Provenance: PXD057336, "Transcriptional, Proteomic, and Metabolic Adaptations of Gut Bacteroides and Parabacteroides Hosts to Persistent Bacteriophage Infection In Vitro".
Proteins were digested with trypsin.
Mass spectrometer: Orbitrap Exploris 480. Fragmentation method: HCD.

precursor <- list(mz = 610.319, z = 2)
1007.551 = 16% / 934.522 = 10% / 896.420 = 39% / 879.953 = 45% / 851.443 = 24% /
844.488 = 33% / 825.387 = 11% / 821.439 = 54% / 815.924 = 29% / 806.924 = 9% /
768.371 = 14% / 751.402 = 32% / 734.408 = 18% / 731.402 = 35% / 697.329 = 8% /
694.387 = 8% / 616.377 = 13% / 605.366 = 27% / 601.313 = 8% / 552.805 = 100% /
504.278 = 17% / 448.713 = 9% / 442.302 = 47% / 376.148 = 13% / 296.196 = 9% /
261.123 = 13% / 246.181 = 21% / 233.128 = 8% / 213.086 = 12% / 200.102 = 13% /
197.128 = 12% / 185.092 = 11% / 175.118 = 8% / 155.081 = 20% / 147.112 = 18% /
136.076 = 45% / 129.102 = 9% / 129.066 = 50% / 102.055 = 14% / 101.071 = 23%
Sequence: DPYLDKEALR
Assignment confidence: 98%
Alternative assignments: n/a
Formula: C54H86N14O18 | Calculated mass: 1218.6245 Da | Intensity explained: 36% | Bonds covered: 6 of 9 | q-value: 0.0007 | Neutral mass: 1218.623 Da | Peptide ends: one end was not made by the enzyme
Fragment annotation: 102.055 Imm-E; 136.076 Imm-Y; 175.118 y1; 185.092 a2; 213.086 b2; 376.148 b3; 504.278 y8^2+; 552.805 y9^2+; 601.313 prec-18^2+; 616.377 y5; 731.402 y6; 844.488 y7; 1007.551 y8